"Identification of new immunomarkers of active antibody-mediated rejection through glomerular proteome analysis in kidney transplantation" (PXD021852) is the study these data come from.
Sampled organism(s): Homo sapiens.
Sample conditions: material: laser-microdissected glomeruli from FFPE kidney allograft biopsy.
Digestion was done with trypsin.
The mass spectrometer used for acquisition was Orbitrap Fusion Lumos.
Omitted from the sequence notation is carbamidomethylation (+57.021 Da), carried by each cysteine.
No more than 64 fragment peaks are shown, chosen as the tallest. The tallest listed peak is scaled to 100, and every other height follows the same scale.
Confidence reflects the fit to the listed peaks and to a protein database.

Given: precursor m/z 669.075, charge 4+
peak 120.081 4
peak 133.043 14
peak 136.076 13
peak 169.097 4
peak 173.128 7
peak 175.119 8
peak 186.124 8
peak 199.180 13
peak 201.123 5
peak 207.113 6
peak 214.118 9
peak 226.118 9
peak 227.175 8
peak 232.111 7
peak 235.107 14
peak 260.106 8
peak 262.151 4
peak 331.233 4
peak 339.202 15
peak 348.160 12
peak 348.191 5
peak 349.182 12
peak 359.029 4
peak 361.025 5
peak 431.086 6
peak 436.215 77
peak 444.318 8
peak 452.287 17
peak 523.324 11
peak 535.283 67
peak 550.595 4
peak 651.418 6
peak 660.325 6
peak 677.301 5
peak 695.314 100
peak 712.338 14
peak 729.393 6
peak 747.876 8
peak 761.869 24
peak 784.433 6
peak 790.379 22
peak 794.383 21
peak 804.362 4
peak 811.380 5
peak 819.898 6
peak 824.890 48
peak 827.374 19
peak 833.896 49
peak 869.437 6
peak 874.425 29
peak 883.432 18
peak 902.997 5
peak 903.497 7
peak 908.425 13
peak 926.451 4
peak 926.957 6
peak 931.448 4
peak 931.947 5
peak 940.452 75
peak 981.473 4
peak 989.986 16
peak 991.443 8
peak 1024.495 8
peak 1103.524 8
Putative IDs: {"LLEGEEHRLCEGVGSVNVCVSSSR": 0.99}
Modifications: only the fixed ones | Matched intensity: 73% | Backbone bonds with an ion: 13 of 23 | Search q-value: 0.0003 | Protein: Keratin, type II cuticular Hb5 (KRT85, P78386) | Position in protein: 426-449
Labelled peaks: 695.314 (y6); 436.215 (y4); 940.452 (b17^2); 535.283 (y5); 833.896 (b15^2); 824.890 (b15-18^2); 874.425 (b16-18^2); 761.869 (b13^2); 790.379 (b14^2); 794.383 (y7); 883.432 (b16^2); 989.986 (b18^2); 712.338 (b12^2); 133.043 (C(cam) immonium); 908.425 (y8); 199.180 (a2); 348.160 (y6^2); 349.182 (y3); 214.118 (internal VN); 175.119 (y1); 227.175 (b2); 186.124 (internal VN-28); 260.106 (internal VC); 232.111 (internal VC-28); 660.325 (b18^3); 931.947 (b17-18^2 13C); 677.301 (y6-18); 262.151 (y2); 931.448 (b17-18^2); 981.473 (b18-17^2)